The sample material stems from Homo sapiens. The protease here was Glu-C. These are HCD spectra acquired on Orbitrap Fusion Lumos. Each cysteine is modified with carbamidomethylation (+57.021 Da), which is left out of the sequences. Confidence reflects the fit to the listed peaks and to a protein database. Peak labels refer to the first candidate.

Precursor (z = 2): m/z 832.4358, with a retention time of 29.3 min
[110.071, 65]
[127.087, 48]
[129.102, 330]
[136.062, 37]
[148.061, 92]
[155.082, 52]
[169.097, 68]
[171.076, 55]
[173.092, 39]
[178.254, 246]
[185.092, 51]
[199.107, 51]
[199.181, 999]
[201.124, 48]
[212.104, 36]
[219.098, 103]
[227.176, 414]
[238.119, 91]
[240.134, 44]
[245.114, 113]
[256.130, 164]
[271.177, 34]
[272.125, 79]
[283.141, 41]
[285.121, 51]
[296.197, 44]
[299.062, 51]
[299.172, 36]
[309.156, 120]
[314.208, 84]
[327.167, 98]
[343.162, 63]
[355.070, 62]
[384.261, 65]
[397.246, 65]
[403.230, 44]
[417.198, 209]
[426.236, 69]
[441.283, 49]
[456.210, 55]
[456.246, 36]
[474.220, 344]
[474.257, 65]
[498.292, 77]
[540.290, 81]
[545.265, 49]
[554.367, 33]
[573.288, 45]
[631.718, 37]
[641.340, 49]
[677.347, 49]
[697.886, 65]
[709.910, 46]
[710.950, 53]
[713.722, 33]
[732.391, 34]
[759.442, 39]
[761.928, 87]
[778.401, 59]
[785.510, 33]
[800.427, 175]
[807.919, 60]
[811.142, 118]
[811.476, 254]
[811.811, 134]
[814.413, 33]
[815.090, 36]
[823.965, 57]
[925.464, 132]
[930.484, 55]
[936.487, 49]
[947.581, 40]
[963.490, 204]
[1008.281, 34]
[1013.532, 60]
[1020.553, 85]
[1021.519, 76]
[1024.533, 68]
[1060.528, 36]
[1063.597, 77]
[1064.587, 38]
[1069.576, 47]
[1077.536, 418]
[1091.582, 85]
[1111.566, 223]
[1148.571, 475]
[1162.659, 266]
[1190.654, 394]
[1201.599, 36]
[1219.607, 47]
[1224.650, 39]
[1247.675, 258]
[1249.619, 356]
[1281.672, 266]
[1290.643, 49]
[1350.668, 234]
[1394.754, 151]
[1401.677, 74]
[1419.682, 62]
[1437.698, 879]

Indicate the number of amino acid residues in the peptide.
16 residues in total.

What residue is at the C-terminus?
It is glutamate (E).

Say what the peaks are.
- y1 +E, 148.061
- y2 +A, 219.098
- y4 +PT, 417.198
- y5 +G, 474.220
- y6 +V, 573.288
- y8 +RA, 800.427
- y9 +Y, 963.490
- y10 +N, 1077.536
- y11 +A, 1148.571
- y12 +T, 1249.619
- y13 +T, 1350.668
- y14 +S, 1437.698
- b2 +LI, 227.176
- b3 +S, 314.208
- b9, 1020.553
- b10 +A, 1091.582
- b11 +V, 1190.654
- b12 +G, 1247.675
- y5-H2O, 456.210
- y14-H2O, 1419.682
- b3-H2O, 296.197
- b4-H2O, 397.246
- b5-H2O, 498.292
- a2, 199.181
- a10, 1063.597
- a11, 1162.659
- int. GP-CO, 127.087
- int. GP, 155.082
- int. TA, 173.092
- int. PT, 199.107
- int. IS, 201.124
- int. GPT-H2O, 238.119
- int. GPT, 256.130
- int. GPTA, 327.167

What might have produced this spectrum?
LISTTANYRAVGPTAE
Assignment confidence: 0.99
Other possibilities: none

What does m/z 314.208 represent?
The ion at m/z 314.208 is b3, corresponding to the first 3 residues (LIS), charge 1+.

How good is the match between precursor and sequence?
With a calculated m/z of 832.4361, the error comes to -0.4 ppm.

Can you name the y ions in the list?
y1, y2, y4, y5, y6, y8, y9, y10, y11, y12, y13 and y14.

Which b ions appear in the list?
b2, b3, b9, b10, b11 and b12.